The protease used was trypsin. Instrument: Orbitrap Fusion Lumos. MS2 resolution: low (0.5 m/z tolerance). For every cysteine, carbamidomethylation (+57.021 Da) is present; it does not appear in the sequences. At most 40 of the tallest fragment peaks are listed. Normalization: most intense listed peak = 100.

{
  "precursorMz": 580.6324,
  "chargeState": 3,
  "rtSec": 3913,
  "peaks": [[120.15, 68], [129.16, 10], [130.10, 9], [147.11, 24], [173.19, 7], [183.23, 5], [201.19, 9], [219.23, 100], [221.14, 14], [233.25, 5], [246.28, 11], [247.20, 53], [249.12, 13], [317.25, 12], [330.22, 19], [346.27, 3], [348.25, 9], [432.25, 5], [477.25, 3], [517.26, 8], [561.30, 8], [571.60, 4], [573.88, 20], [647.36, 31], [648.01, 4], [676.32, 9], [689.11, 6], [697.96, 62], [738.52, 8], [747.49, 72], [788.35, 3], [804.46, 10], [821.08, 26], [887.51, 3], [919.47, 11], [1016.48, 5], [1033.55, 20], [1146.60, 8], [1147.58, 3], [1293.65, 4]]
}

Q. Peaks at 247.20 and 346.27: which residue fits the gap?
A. The distance between the peaks is 99.07, which fits the residue mass of valine (V), 99.07.

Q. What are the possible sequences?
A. VFVTFLNDKDEDAVK 0.99

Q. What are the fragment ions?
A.
  120.15 F immonium
  129.16 y(1)-H2O
  147.11 y(1)
  219.23 a(2)
  246.28 y(2)
  247.20 b(2)
  317.25 y(3)
  346.27 b(3)
  432.25 y(4)
  517.26 y(9)++
  561.30 y(5)
  573.88 y(10)++
  647.36 y(11)++
  676.32 y(6)
  689.11 y(12)-H2O++
  697.96 y(12)++
  738.52 y(13)-H2O++
  747.49 y(13)++
  788.35 b(14)-H2O++
  804.46 y(7)
  821.08 y(14)++
  919.47 y(8)
  1016.48 y(9)-NH3
  1033.55 y(9)
  1146.60 y(10)
  1147.58 y(10) isotope
  1293.65 y(11)